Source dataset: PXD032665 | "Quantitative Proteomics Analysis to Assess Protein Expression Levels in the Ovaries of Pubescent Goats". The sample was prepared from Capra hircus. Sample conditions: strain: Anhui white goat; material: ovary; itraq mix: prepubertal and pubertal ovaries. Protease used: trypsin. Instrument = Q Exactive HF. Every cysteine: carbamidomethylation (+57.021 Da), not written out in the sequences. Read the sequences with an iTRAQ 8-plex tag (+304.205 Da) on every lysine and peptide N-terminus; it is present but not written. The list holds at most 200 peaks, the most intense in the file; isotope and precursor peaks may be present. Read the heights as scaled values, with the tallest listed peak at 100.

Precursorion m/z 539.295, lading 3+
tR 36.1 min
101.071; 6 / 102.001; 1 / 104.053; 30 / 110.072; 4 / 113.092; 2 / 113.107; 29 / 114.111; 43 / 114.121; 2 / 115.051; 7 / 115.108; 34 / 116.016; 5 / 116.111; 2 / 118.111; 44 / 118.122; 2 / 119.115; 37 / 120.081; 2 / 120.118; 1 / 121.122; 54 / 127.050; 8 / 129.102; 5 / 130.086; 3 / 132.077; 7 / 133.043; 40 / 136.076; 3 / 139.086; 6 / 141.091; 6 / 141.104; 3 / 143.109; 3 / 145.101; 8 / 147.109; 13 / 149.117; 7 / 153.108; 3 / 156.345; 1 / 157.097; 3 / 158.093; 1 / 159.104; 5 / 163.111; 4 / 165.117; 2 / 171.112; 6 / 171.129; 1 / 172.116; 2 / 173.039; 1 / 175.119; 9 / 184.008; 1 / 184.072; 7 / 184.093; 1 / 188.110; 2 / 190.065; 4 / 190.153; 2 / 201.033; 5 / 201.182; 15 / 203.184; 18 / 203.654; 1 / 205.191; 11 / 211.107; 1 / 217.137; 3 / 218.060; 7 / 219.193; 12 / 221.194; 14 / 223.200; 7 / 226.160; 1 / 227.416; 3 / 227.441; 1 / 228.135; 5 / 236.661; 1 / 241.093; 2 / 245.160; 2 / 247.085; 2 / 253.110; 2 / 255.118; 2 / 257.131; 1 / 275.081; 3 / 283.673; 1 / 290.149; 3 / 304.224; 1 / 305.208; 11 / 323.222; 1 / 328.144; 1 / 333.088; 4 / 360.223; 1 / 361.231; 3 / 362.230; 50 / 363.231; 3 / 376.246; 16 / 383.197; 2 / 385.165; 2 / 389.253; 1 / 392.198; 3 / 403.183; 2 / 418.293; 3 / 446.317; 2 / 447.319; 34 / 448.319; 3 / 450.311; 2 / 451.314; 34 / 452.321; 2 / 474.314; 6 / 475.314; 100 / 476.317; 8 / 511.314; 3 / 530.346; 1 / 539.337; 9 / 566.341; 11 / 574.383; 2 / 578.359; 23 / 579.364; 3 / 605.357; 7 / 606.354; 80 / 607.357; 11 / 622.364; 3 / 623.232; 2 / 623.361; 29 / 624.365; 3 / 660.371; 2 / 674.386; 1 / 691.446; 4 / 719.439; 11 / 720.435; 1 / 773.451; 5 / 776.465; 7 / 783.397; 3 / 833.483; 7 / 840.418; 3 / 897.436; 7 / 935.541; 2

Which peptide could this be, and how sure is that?
GLMLGGCGDK
Match probability: 99%

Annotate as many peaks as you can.
104.05 (imm. M) | 113.11 (reporter ion) | 114.11 (reporter ion) | 114.12 (reporter ion) | 115.05 (int GG) | 115.11 (reporter ion) | 116.11 (reporter ion) | 118.11 (reporter ion) | 118.12 (reporter ion) | 119.12 (reporter ion) | 120.12 (reporter ion) | 121.12 (reporter ion) | 133.04 (imm. C(cam)) | 171.11 (int LG) | 172.12 (int LG iso1) | 190.07 (int GC-CO) | 218.06 (int GC) | 226.16 (y1²⁺) | 228.14 (int LGG) | 283.67 (y2²⁺) | 305.21 (intact tag) | 362.23 (b1) | 363.23 (b1 iso1) | 383.20 (y4-H2O²⁺) | 392.20 (y4²⁺) | 447.32 (a2) | 448.32 (a2 iso1) | 451.31 (y1) | 452.32 (y1 iso1) | 475.31 (b2) | 476.32 (b2 iso1) | 566.34 (y2) | 578.36 (a3) | 579.36 (a3 iso1) | 605.36 (y3-H2O) | 606.35 (b3) | 607.36 (b3 iso1) | 623.36 (y3) | 624.37 (y3 iso1) | 691.45 (a4) | 719.44 (b4) | 776.47 (b5) | 783.40 (y4) | 833.48 (b6) | 840.42 (y5) | 897.44 (y6)

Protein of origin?
4-aminobutyrate aminotransferase, mitochondrial (ABAT, A0A8C2R135), residues 507 to 516.

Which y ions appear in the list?
y1, y2, y3, y4, y5 and y6.